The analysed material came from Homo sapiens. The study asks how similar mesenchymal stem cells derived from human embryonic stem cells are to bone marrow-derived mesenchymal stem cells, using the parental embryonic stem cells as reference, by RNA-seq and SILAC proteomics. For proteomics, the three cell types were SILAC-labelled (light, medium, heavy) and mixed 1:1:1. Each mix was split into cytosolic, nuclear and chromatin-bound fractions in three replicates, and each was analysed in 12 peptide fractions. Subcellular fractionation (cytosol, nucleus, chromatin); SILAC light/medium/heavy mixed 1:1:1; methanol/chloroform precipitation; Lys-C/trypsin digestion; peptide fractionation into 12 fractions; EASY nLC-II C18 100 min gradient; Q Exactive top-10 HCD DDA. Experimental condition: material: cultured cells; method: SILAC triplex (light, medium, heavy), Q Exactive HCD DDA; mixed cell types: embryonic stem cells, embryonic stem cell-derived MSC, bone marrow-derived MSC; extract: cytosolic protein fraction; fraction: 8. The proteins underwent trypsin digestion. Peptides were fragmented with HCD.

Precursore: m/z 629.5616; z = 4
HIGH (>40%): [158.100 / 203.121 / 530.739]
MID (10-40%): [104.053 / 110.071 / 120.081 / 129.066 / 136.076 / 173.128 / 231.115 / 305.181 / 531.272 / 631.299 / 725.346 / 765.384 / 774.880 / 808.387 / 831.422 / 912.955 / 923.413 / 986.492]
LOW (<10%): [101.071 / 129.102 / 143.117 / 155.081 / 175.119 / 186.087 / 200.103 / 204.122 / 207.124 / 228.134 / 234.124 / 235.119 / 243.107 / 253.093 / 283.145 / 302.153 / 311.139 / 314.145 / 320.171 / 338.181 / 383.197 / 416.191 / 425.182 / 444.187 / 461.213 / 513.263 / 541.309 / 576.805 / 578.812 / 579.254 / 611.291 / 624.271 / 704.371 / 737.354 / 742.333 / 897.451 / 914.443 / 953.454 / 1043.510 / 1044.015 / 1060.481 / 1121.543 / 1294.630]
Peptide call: MVAGANFYIVGRDPAGMPHPETGK (0.99)
Modified residues: none
Precursor mass error: +1.0 ppm
Share of listed intensity explained: 65%
Protein's organism: Homo sapiens
Precursor neutral mass: 2514.217 Da
Assigned peaks:
| m/z | ion |
|---|---|
| 101.071 | AG-28 internal |
| 104.053 | imm(M) |
| 110.071 | imm(H) |
| 120.081 | imm(F) |
| 129.066 | AG internal |
| 129.102 | y(1)-18 |
| 136.076 | imm(Y) |
| 186.087 | AN internal |
| 200.103 | AGA internal |
| 203.121 | a(2) |
| 207.124 | PH-28 internal |
| 228.134 | VAG internal |
| 231.115 | b(2) |
| 235.119 | PH internal |
| 243.107 | GAN internal |
| 283.145 | FY-28 internal |
| 302.153 | b(3) |
| 305.181 | y(3) |
| 311.139 | FY internal |
| 314.145 | AGAN internal |
| 383.197 | y(7)^2 |
| 425.182 | NFY internal |
| 461.213 | PHPE internal |
| 513.263 | y(5)-18 |
| 531.272 | y(5) |
| 725.346 | y(14)^2 |
| 765.384 | y(7) |
| 774.880 | y(15)^2 |
| 831.422 | y(16)^2 |
| 912.955 | y(17)^2 |
| 953.454 | y(9) |
| 986.492 | y(18)^2 |
| 1043.510 | y(19)^2 |
| 1044.015 | y(19)^2 M+1 |
| 1121.543 | y(11) |